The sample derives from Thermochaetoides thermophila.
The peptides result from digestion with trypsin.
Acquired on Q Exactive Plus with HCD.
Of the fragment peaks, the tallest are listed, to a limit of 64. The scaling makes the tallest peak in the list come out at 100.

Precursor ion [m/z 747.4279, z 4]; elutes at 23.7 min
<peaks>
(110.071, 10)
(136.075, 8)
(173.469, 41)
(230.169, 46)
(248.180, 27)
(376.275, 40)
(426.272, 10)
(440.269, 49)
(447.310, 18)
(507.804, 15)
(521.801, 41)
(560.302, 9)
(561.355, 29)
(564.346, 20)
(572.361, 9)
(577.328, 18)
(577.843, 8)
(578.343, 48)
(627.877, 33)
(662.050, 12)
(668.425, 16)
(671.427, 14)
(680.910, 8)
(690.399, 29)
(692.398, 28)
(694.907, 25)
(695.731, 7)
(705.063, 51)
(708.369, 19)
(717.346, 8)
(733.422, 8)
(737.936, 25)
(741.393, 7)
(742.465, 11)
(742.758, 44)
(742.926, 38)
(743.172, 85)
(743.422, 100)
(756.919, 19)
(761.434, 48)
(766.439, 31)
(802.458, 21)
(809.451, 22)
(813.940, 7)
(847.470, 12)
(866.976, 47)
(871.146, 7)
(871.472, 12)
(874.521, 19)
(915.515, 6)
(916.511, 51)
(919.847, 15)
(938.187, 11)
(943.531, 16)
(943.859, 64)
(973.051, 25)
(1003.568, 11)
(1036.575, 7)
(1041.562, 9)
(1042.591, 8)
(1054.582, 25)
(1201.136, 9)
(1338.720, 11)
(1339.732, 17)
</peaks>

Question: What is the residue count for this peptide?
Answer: Peptide length = 17 residues.

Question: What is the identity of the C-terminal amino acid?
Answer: K, that is, lysine.

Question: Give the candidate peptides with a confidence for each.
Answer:
#1 (tmt)-K(tmt)YEYIVEENK(tmt)ELAENAK(tmt) [0.99]

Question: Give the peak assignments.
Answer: 743.42 (y5-H2O) | 743.17 (parent-NH3^4) | 916.51 (y12^2) | 705.06 (b11^3) | 440.27 (b3^2) | 761.43 (y5) | 578.34 (b5^2) | 866.98 (y11^2) | 230.17 (whole tag) | 742.76 (b12^3) | 521.80 (b4^2) | 376.28 (y1) | 742.93 (parent-H2O^4) | 627.88 (b6^2) | 766.44 (b13^3) | 690.40 (y4) | 561.36 (y3) | 692.40 (b7^2) | 973.05 (y13^2) | 737.94 (y9^2) | 1054.58 (y14^2) | 809.45 (b14^3) | 802.46 (y10^2) | 756.92 (b8^2) | 874.52 (y6) | 447.31 (y2) | 671.43 (K(tmt)ELA internal) | 871.47 (b16^3 M+1) | 662.05 (b10^3) | 847.47 (b15^3) | 1003.57 (y7) | 1042.59 (b4) | 136.08 (imm(Y)) | 680.91 (y8^2) | 813.94 (b9^2) | 871.15 (b16^3)

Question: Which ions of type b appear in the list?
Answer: b3, b4, b5, b6, b7, b8, b9, b10, b11, b12, b13, b14, b15 and b16.